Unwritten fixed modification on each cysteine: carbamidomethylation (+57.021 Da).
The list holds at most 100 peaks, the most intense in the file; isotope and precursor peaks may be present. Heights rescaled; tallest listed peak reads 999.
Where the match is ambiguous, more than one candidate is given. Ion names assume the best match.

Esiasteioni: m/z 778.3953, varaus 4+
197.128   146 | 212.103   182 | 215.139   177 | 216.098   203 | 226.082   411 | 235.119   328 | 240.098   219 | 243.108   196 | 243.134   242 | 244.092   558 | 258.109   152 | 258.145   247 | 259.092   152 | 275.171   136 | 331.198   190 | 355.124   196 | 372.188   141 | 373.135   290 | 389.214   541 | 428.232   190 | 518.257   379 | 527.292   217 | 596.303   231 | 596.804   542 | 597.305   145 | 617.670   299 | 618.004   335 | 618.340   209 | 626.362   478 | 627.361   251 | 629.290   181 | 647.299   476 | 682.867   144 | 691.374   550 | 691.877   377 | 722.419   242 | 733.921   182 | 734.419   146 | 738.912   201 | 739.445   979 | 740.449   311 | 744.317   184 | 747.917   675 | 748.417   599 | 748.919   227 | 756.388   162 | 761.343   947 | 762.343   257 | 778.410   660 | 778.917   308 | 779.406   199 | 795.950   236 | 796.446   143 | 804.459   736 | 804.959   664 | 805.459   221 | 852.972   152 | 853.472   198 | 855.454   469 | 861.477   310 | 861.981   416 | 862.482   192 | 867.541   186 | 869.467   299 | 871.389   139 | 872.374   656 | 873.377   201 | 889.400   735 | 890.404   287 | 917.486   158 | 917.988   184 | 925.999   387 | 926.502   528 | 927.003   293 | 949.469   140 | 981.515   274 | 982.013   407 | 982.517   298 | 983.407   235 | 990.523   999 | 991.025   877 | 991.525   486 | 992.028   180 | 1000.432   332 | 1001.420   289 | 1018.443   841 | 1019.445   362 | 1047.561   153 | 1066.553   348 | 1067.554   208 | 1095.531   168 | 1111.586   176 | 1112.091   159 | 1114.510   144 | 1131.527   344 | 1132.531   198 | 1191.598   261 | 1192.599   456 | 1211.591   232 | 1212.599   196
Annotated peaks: y2 at 275.171, y3 at 389.214, y4 at 518.257, y5 at 647.299, y6 at 761.343, y7 at 889.400, y8 at 1018.443, y9 at 1131.527, b4 at 527.292, b5 at 626.362, b6 at 739.445, b7 at 867.541, b11²⁺ at 691.374, b12²⁺ at 747.917, b13²⁺ at 804.459, b14²⁺ at 861.477, b15²⁺ at 925.999, b15³⁺ at 617.670, b16²⁺ at 990.523, b18²⁺ at 1111.586, y2-NH3 at 258.145, y3-NH3 at 372.188, y5-H2O at 629.290, y6-NH3 at 744.317, y7-H2O at 871.389, y7-NH3 at 872.374, y8-H2O at 1000.432, y8-NH3 at 1001.420, y9-NH3 at 1114.510, b6-NH3 at 722.419, b11-NH3²⁺ at 682.867, b12-H2O²⁺ at 738.912, b13-NH3²⁺ at 795.950, b14-NH3²⁺ at 852.972, b15-NH3²⁺ at 917.486, b16-H2O²⁺ at 981.515, b16-NH3²⁺ at 982.013, int LE-CO at 215.139, int NE-CO at 216.098, int NE-H2O at 226.082, int EQ-H2O at 240.098, int QN at 243.108, int LE at 243.134, int NE at 244.092, int EQ at 258.109, int EE at 259.092, int NEE-H2O at 355.124, int NEE at 373.135, b15³⁺ iso1 at 618.004, b15³⁺ iso2 at 618.340, b5 iso1 at 627.361, b11²⁺ iso1 at 691.877, b6 iso1 at 740.449, b12²⁺ iso1 at 748.417, b12²⁺ iso2 at 748.919, y6 iso1 at 762.343, b13-NH3²⁺ iso1 at 796.446, b13²⁺ iso1 at 804.959, b13²⁺ iso2 at 805.459, b14-NH3²⁺ iso1 at 853.472, b14²⁺ iso1 at 861.981, b14²⁺ iso2 at 862.482, y7-NH3 iso1 at 873.377, y7 iso1 at 890.404, b15-NH3²⁺ iso1 at 917.988, b15²⁺ iso1 at 926.502, b15²⁺ iso2 at 927.003, b16-NH3²⁺ iso1 at 982.517, b16²⁺ iso1 at 991.025, b16²⁺ iso2 at 991.525, b16²⁺ iso3 at 992.028, y8 iso1 at 1019.445, b18²⁺ iso1 at 1112.091, y9 iso1 at 1132.531
Putative peptide: QRLEVIKEQQELINEELEQNEENQK
Certainty: 99%
Other candidates: nothing close
Modified residues: none | Elemental formula: C130H216N38O50 | Theoretical neutral mass: 3109.5528 Da | Cleavages seen: 17 of 24 | Taxon: Chaetomium thermophilum

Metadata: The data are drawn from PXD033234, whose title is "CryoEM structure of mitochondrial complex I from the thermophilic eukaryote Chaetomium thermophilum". organism=Thermochaetoides thermophila. Recorded for this sample: material: purified mitochondrial complex I. The sample was digested using trypsin. The mass spectrometer used was Orbitrap Fusion Lumos, with HCD as the fragmentation method.